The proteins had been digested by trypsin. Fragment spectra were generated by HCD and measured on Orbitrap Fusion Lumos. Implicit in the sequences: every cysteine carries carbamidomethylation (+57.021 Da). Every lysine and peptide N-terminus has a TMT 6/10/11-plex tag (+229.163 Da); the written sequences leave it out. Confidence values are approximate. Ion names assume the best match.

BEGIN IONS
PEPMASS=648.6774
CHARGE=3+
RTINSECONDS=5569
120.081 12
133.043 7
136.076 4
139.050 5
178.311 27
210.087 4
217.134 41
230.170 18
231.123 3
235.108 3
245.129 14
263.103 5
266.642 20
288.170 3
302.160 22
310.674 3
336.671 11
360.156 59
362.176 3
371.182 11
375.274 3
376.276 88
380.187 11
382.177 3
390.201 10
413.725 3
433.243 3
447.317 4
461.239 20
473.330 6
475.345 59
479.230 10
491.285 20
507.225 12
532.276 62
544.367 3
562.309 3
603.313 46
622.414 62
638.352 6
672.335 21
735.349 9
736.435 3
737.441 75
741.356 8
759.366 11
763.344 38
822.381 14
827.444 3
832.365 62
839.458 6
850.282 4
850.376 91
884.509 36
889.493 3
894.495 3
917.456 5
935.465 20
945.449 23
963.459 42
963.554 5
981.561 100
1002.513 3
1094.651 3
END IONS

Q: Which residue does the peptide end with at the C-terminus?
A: K (lysine).

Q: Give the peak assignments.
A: 376.276: y1, 475.345: y2, 622.414: y3, 737.441: y4, 884.509: y5, 981.561: y6, 491.285: y6²⁺, 1094.651: y7, 390.201: b1, 461.239: b2, 532.276: b3, 603.313: b4, 763.344: b5, 850.376: b6, 963.459: b7, 963.554: y6-H2O, 832.365: b6-H2O, 945.449: b7-H2O, 433.243: a2, 735.349: a5, 822.381: a6, 935.465: a7, 217.134: int PF-CO, 235.108: int FD-CO, 245.129: int PF, 263.103: int FD, 360.156: int PFD, 507.225: int PFDF, 120.081: immonium F, 133.043: immonium C(cam), 230.170: intact tag

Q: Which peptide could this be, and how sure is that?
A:
1. CAAACSLPFDFVK, probability 99%

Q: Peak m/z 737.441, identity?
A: m/z 737.441: y4, the last 4 residues (DFVK), charge 1+.

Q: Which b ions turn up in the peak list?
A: b1, b2, b3, b4, b5, b6 and b7.